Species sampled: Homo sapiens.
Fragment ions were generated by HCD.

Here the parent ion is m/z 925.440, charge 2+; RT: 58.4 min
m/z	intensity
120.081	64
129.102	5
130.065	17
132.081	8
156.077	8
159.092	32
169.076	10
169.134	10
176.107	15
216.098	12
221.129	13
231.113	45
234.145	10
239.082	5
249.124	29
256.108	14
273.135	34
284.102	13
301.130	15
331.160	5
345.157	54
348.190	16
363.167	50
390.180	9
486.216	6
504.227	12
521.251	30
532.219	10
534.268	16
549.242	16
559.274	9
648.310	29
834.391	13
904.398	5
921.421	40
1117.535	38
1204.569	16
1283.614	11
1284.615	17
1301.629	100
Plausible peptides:
#1 FTNWPSPVSWNWNSK | 0.99
Chemical formula: C88H116N22O23
Theoretical neutral mass: 1848.8584 Da
Matched intensity: 85%
Backbone bonds with an ion: 11 of 14
From protein: Tissue alpha-L-fucosidase (FUCA1, P04066)
Location: 142-156
Residues whose order the peaks leave open: F1-T2, P7-V8, S14-K15
Peak assignments: y2 at 234.15 | y3 at 348.19 | y4 at 534.27 | y5 at 648.31 | y6 at 834.39 | y7 at 921.42 | y9 at 1117.54 | y9++ at 559.27 | y10 at 1204.57 | y11 at 1301.63 | b2 at 249.12 | b3 at 363.17 | b4 at 549.24 | y1-H2O at 129.10 | y3-NH3 at 331.16 | y7-NH3 at 904.40 | y11-H2O at 1283.61 | b2-H2O at 231.11 | b3-H2O at 345.16 | b4-NH3 at 532.22 | a2 at 221.13 | a4 at 521.25 | int(TN) at 216.10 | int(NW-CO) at 273.14 | int(NW) at 301.13 | imm. F at 120.08 | imm. W at 159.09 | y11-H2O isotope at 1284.62